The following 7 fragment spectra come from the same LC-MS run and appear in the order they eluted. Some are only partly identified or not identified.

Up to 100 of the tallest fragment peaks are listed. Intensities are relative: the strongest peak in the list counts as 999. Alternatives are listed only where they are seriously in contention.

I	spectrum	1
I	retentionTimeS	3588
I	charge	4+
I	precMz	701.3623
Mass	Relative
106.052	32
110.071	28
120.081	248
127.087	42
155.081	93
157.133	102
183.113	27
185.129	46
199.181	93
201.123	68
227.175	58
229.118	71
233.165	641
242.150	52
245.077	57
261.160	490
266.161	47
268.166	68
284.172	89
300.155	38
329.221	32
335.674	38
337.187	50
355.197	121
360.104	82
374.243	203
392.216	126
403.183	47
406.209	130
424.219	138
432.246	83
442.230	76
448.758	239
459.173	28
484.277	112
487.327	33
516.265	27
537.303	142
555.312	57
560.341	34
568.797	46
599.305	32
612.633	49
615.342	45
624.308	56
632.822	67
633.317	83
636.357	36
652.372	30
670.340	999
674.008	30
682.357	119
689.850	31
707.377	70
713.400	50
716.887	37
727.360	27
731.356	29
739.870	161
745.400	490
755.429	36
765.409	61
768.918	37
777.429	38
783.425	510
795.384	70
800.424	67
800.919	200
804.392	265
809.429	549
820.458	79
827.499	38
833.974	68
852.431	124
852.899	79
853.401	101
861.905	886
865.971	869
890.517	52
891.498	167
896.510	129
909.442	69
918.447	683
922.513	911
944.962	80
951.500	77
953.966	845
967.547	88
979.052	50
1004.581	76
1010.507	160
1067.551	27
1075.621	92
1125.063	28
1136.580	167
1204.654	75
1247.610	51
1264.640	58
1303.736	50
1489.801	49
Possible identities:
* (+26.02)-AGLSSIDLLALDEDVQGQVSESHKHK, more likely than not
Ion assignments:
110.071 imm H
127.087 a(2)
155.081 b(2)
157.133 int(LA-CO)
183.113 int(LS-H2O)
185.129 int(LA)
199.181 int(LL-CO)
201.123 int(LS)
227.175 int(LL)
229.118 int(ID)
245.077 int(DE)
266.161 y(2)-H2O
268.166 b(3)
284.172 y(2)
300.155 int(ALD)
337.187 b(4)-H2O
355.197 b(4)
360.104 int(DED)
403.183 int(SSID)
424.219 b(5)-H2O
442.230 b(5)
459.173 int(DEDV)
537.303 b(6)-H2O
555.312 b(6)
568.797 y(10)²⁺
612.633 y(16)³⁺
624.308 y(11)-NH3²⁺
632.822 y(11)²⁺
636.357 y(5)
670.340 b(7)
674.008 y(18)³⁺
682.357 y(12)²⁺
731.356 y(13)-NH3²⁺
739.870 y(13)²⁺
755.429 a(8)
783.425 b(8)
795.384 y(14)-H2O²⁺
804.392 y(14)²⁺
852.431 y(7)
852.899 y(15)-H2O²⁺
853.401 y(15)-H2O²⁺ isotope
861.905 y(15)²⁺
896.510 b(9)
909.442 y(16)-H2O²⁺
918.447 y(16)²⁺
944.962 y(17)-H2O²⁺
951.500 y(8)
953.966 y(17)²⁺
967.547 b(10)
1010.507 y(18)²⁺
1136.580 y(10)
1247.610 y(11)-NH3
1264.640 y(11)

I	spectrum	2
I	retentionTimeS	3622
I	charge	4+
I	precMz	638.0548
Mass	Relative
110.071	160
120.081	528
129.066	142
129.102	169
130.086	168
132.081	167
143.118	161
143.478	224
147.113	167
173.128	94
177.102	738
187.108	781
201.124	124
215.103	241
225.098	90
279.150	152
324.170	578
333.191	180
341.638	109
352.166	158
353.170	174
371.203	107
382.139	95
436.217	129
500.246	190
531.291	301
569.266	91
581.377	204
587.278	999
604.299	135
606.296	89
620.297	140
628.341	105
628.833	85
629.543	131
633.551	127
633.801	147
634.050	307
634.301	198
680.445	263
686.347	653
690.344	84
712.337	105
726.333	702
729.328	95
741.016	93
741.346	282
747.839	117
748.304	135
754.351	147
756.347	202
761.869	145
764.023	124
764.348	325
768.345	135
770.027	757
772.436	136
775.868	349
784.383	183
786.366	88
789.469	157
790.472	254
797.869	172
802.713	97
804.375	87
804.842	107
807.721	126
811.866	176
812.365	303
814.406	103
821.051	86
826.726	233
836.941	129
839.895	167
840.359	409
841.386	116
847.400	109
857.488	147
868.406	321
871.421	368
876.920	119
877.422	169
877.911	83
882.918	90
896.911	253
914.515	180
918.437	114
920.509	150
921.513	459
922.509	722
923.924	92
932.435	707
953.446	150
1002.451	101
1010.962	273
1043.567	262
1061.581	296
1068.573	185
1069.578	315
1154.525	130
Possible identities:
* AGLSSIDLLALDEDVQGQVSESHK, carrying a calcium ion in place of two protons (+37.947 Da) at an undetermined site, highly likely
Protein match: Zinc finger protein sdc-3 (sdc-3, P34706)
Ion assignments:
110.071 imm H
129.066 b(2)
129.102 y(1)-H2O
130.086 y(1)-NH3
147.113 y(1)
177.102 y(3)-H2O²⁺
371.203 y(3)
436.217 y(8)²⁺
500.246 y(4)
569.266 y(5)-H2O
587.278 y(5)
620.297 y(23)⁴⁺
633.551 precursor-H2O⁴⁺
633.801 precursor-NH3⁴⁺
634.050 precursor-NH3⁴⁺ isotope
634.301 precursor-NH3⁴⁺ 2nd isotope
686.347 y(6)
741.016 y(20)³⁺
748.304 y(13)²⁺
770.027 y(21)³⁺
804.842 y(14)²⁺
807.721 y(22)³⁺
814.406 y(7)
826.726 y(23)³⁺
840.359 y(15)²⁺
871.421 y(8)
896.911 y(16)²⁺
953.446 y(17)²⁺
1002.451 y(18)-NH3²⁺
1010.962 y(18)²⁺
1154.525 y(21)²⁺

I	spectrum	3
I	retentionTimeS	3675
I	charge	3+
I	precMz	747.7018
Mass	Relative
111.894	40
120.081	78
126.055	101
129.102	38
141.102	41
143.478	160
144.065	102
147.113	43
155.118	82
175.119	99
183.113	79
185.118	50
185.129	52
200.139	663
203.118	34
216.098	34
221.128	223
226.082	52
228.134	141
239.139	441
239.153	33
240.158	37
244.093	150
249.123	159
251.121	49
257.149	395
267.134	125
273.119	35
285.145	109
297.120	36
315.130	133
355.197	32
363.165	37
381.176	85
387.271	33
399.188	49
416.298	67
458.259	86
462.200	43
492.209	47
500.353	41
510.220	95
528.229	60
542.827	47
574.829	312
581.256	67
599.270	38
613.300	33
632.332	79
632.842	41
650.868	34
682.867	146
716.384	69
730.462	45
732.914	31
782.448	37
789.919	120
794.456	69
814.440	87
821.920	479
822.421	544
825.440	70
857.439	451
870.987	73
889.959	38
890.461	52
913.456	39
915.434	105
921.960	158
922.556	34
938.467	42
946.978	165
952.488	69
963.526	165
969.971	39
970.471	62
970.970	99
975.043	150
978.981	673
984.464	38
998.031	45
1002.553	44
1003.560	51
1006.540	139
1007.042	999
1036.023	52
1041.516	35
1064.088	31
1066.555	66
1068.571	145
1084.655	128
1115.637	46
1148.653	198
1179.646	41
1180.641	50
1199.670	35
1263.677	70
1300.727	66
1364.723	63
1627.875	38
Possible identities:
* (+42.01)-EINEAFMTDPEKFM(+15.99)LLVR, less likely
Ion assignments:
120.081 imm F
144.065 a(1)
175.119 y(1)
257.149 a(2)
267.134 b(2)-H2O
285.145 b(2)
297.120 int(NEA-H2O)
315.130 int(NEA)
355.197 int(PEK)
381.176 b(3)-H2O
387.271 y(3)
399.188 b(3)
462.200 int(NEAF)
500.353 y(4)
510.220 b(4)-H2O
528.229 b(4)
542.827 y(9)-CH4SO²⁺
574.829 y(9)²⁺
581.256 b(5)-H2O
599.270 b(5)
650.868 y(11)-CH4SO²⁺
682.867 y(11)²⁺
730.462 y(6)-CH4SO
789.919 y(13)-CH4SO²⁺
794.456 y(6)
821.920 y(13)²⁺
822.421 y(13)²⁺ isotope
825.440 y(14)-CH4SO²⁺
857.439 y(14)²⁺
889.959 y(15)-CH4SO²⁺
890.461 y(15)-CH4SO²⁺ isotope
913.456 y(15)-NH3²⁺
921.960 y(15)²⁺
922.556 y(7)
946.978 y(16)-CH4SO²⁺
969.971 y(16)-H2O²⁺
970.471 y(16)-NH3²⁺
970.970 y(16)-NH3²⁺ isotope
978.981 y(16)²⁺
984.464 b(16)²⁺
1084.655 y(9)-CH4SO
1148.653 y(9)
1263.677 y(10)
1300.727 y(11)-CH4SO
1364.723 y(11)

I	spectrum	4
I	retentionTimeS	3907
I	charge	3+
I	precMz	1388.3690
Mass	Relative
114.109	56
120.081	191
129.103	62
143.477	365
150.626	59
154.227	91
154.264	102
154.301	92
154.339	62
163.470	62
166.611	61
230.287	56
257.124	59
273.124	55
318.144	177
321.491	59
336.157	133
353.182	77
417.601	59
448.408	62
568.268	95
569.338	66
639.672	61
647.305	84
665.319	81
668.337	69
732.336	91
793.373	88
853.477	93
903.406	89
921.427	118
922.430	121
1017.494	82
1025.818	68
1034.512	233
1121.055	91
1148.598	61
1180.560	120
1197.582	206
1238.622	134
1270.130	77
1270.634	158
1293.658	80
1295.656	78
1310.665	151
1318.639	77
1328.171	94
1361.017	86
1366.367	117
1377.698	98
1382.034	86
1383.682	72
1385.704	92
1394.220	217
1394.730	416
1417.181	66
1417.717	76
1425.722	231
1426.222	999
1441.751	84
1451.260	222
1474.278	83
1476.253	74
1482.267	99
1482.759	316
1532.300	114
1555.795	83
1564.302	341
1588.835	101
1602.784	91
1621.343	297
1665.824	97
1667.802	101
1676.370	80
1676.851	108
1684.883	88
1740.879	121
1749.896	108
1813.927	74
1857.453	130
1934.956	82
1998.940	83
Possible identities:
* STFLSEQQLYLPTLGIENKPHVAFEMGLLGN(+0.98)SGM(+15.99)FFK as its M+2 isotope, more likely than not
* STFLSEQQLYLPTLGIEN(+0.98)KPHVAFEMGLLGNSGM(+15.99)FFK as its M+2 isotope, less likely
Protein match: Condensin complex subunit dpy-26 (dpy-26, G5EGE9)
Ion assignments (top candidate):
120.081 imm F
129.103 y(1)-H2O
257.124 int(QQ)
318.144 b(3)-H2O
336.157 b(3)
647.305 b(6)-H2O
665.319 b(6)
732.336 y(6)
793.373 b(7)
903.406 b(8)-H2O
921.427 b(8)
922.430 b(8) isotope
1017.494 b(9)-NH3
1034.512 b(9)
1121.055 y(20)²⁺
1180.560 b(10)-NH3
1197.582 b(10)
1238.622 y(23)-CH4SO²⁺
1270.634 y(23)²⁺
1293.658 b(11)-NH3
1310.665 b(11)
1318.639 y(12)
1366.367 precursor-CH4SO³⁺
1377.698 y(25)²⁺
1382.034 precursor-NH3³⁺
1394.220 y(26)-CH4SO²⁺
1394.730 y(26)-CH4SO²⁺ isotope
1417.181 y(26)-H2O²⁺
1417.717 y(26)-NH3²⁺
1426.222 y(26)²⁺
1482.759 y(27)²⁺
1532.300 y(28)-CH4SO²⁺
1555.795 y(28)-NH3²⁺
1564.302 y(28)²⁺
1676.370 y(30)-NH3²⁺
1684.883 y(30)²⁺
1749.896 b(32)-H2O²⁺
1934.956 y(18)-CH4SO
1998.940 y(18)

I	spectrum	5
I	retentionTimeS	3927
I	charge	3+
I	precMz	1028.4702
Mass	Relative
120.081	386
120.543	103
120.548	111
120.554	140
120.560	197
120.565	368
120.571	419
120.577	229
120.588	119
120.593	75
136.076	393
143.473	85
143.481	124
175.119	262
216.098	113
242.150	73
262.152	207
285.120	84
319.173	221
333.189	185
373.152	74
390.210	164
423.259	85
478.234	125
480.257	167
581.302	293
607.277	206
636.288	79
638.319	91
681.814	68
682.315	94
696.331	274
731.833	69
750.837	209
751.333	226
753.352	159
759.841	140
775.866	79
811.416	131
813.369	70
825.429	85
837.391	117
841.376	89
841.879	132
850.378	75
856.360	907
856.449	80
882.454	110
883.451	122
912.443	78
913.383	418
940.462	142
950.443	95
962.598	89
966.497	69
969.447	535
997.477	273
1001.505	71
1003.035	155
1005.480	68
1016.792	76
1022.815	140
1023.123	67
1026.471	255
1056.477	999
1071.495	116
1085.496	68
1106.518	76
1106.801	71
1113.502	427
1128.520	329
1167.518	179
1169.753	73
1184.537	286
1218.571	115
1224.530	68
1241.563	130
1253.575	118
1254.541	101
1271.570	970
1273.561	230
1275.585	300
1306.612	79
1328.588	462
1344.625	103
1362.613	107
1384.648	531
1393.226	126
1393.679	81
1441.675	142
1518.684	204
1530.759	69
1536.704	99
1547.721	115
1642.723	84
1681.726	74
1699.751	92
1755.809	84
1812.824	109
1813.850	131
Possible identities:
* MSTLH(+57.02)ALADMFSSSYLSQSLC(+57.02)DTFASR, about even
Ion assignments:
120.081 imm F
136.076 imm Y
175.119 y(1)
216.098 int(SQ)
262.152 y(2)
333.189 y(3)
480.257 y(4)
581.302 y(5)
636.288 y(11)²⁺
681.814 b(12)²⁺
682.315 b(12)²⁺ isotope
696.331 y(6)
759.841 b(14)-H2O²⁺
811.416 b(7)
841.376 b(15)-H2O²⁺
841.879 b(15)-H2O²⁺ isotope
850.378 b(15)²⁺
856.360 y(7)
882.454 b(8)
883.451 b(8) isotope
950.443 b(17)²⁺
969.447 y(8)
997.477 b(9)
1056.477 y(9)
1128.520 b(10)
1167.518 y(10)-NH3
1184.537 y(10)
1253.575 y(11)-H2O
1254.541 y(11)-NH3
1271.570 y(11)
1275.585 b(11)
1344.625 b(12)-H2O
1362.613 b(12)
1384.648 y(12)
1518.684 b(14)-H2O
1547.721 y(13)
1681.726 b(15)-H2O
1699.751 b(15)
1812.824 b(16)

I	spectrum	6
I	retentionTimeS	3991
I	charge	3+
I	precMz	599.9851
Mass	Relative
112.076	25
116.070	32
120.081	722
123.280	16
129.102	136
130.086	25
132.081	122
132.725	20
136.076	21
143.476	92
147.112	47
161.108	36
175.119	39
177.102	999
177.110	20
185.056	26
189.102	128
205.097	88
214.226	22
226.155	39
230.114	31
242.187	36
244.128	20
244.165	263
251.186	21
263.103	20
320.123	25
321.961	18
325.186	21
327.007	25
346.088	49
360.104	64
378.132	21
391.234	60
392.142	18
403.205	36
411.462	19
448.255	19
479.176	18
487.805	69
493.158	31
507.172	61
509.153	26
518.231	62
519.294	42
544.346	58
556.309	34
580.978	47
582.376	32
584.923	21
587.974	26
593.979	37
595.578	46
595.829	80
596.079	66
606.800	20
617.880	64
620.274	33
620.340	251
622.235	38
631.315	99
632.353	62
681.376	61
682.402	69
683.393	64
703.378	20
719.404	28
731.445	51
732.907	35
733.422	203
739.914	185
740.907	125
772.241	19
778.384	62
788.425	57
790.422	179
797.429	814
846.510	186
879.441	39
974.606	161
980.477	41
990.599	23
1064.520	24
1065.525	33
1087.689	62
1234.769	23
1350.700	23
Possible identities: not identified

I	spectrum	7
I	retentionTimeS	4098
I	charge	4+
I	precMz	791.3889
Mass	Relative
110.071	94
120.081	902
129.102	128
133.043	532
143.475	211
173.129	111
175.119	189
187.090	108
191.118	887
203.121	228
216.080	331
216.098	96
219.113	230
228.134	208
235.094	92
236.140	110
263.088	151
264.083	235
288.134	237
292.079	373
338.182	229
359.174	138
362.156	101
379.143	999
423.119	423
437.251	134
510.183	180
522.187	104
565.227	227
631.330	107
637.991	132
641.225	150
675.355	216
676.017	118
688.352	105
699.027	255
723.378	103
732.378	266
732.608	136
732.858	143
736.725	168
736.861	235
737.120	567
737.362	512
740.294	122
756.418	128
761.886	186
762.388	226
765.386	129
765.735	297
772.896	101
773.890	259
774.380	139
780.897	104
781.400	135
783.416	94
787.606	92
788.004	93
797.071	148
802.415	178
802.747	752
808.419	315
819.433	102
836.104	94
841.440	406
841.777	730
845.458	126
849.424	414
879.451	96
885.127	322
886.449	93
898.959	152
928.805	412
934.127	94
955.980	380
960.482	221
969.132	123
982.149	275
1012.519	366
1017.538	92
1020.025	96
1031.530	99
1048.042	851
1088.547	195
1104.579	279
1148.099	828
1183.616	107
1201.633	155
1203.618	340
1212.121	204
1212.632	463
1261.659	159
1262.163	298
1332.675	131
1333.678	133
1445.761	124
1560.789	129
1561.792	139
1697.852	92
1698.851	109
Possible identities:
* AFC(+57.02)MMVQSLAINVHDLMLQDITH(+57.02)VYR, highly likely
Modifications: carbamidomethylation on C3 and carbamidomethylation on H23
Elemental formula: C138H220N38O39S4
Share of listed intensity explained: 72%
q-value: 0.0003
Protein match: Condensin complex subunit 1 (dpy-28, Q9U2M1)
Order taken from the database: A1-F2
Ion assignments:
110.071 imm H
120.081 imm F
133.043 imm C(cam)
175.119 y(1)
191.118 a(2)
216.098 int(QS)
219.113 b(2)
228.134 int(VQ)
235.094 int(MM-CO)
263.088 int(MM)
264.083 int(C(+57.02)M-CO)
292.079 int(C(+57.02)M)
338.182 y(2)
359.174 int(MVQ)
362.156 int(MMV)
379.143 b(3)
423.119 int(C(+57.02)MM)
437.251 y(3)
510.183 b(4)
522.187 int(C(+57.02)MMV)
631.330 y(4)
641.225 b(5)
675.355 y(16)³⁺
699.027 y(17)³⁺
723.378 y(11)²⁺
732.378 y(5)
736.725 y(18)³⁺
736.861 y(24)⁴⁺
740.294 b(6)
765.735 y(19)³⁺
780.897 y(12)²⁺
781.400 y(12)²⁺ isotope
808.419 y(20)³⁺
841.440 y(21)³⁺
841.777 y(21)³⁺ isotope
845.458 y(6)
849.424 y(13)²⁺
885.127 y(22)³⁺
898.959 y(14)²⁺
928.805 y(23)³⁺
955.980 y(15)²⁺
960.482 y(7)
982.149 y(24)³⁺
1012.519 y(16)²⁺
1048.042 y(17)²⁺
1088.547 y(8)
1104.579 y(18)²⁺
1148.099 y(19)²⁺
1183.616 y(9)-H2O
1201.633 y(9)
1203.618 y(20)-NH3²⁺
1212.121 y(20)²⁺
1212.632 y(20)²⁺ isotope
1261.659 y(21)²⁺
1262.163 y(21)²⁺ isotope
1332.675 y(10)
1333.678 y(10) isotope
1445.761 y(11)
1560.789 y(12)
1561.792 y(12) isotope
1697.852 y(13)
1698.851 y(13) isotope

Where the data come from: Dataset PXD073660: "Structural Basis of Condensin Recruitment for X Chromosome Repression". This one is from Caenorhabditis elegans. Conditions of this sample: treatment: BS3 cross-linking; dose: 0.5 mM BS3; extract: in-gel trypsin digest of cross-linked bands. Proteins were digested with trypsin. Data were collected on Orbitrap Ascend.